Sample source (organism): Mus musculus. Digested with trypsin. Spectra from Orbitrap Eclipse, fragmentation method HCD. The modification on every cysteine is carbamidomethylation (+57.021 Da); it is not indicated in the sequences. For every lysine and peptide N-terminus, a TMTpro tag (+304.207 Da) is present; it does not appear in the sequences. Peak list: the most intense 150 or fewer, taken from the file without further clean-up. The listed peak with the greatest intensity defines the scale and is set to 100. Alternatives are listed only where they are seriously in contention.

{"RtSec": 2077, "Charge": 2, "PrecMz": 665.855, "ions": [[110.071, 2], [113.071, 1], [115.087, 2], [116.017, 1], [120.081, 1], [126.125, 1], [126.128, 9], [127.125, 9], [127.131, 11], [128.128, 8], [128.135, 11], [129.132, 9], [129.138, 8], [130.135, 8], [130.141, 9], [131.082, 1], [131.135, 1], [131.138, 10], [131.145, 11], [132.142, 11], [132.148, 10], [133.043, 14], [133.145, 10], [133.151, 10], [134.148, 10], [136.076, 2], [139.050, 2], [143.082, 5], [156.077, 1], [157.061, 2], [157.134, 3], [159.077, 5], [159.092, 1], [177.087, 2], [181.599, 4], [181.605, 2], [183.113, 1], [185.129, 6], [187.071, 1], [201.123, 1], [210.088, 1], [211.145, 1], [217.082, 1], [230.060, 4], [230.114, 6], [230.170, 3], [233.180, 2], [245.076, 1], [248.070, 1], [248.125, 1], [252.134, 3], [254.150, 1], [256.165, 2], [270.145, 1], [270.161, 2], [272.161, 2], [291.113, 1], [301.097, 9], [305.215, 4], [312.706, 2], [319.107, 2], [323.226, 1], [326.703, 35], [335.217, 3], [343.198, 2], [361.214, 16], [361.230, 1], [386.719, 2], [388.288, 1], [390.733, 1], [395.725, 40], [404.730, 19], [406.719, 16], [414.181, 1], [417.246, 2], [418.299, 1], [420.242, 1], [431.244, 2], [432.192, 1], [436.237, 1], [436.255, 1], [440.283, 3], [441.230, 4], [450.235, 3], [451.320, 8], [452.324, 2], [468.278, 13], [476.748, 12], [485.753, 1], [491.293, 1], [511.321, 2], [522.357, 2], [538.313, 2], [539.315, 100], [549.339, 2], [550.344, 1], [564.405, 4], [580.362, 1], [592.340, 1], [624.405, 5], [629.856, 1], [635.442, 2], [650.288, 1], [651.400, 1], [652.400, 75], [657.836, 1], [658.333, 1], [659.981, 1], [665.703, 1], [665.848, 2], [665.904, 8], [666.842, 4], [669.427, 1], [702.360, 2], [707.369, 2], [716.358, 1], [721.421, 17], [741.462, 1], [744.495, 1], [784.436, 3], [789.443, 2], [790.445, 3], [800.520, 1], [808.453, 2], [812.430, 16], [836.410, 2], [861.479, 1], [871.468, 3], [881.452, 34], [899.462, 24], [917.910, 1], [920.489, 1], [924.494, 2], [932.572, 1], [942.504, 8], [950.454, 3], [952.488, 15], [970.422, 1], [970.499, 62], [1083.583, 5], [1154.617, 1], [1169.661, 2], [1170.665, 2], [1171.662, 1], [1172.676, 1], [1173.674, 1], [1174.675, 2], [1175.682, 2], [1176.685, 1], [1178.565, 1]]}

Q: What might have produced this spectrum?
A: YAICSALAAS
Match confidence: 0.99
Also possible: none

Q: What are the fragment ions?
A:
int(AA-CO)	115.087
tag reporter	126.125
tag reporter	126.128
tag reporter	127.125
tag reporter	127.131
tag reporter	128.128
tag reporter	128.135
tag reporter	129.132
tag reporter	129.138
tag reporter	130.135
tag reporter	130.141
tag reporter	131.135
tag reporter	131.138
tag reporter	131.145
tag reporter	132.142
tag reporter	132.148
imm C(cam)	133.043
tag reporter	133.145
tag reporter	133.151
tag reporter	134.148
imm Y	136.076
int(AA)	143.082
int(AI-CO)	157.134
y2-H2O	159.077
y2	177.087
int(AI)	185.129
int(CS-H2O)	230.060
y3-H2O	230.114
int(CS)	248.070
y3	248.125
int(SAL-H2O)	254.150
int(ALA)	256.165
int(SAL)	272.161
int(CSA-H2O)	301.097
cleaved tag	305.215
int(CSA)	319.107
y4-H2O	343.198
int(AICS)	432.192
a1	440.283
b1	468.278
a2	511.321
b2	539.315
a3	624.405
b3	652.400
a4	784.436
b4	812.430
a5	871.468
b5-H2O	881.452
b5	899.462
a6	942.504
b6-H2O	952.488
b6	970.499
b7	1083.583
b8	1154.617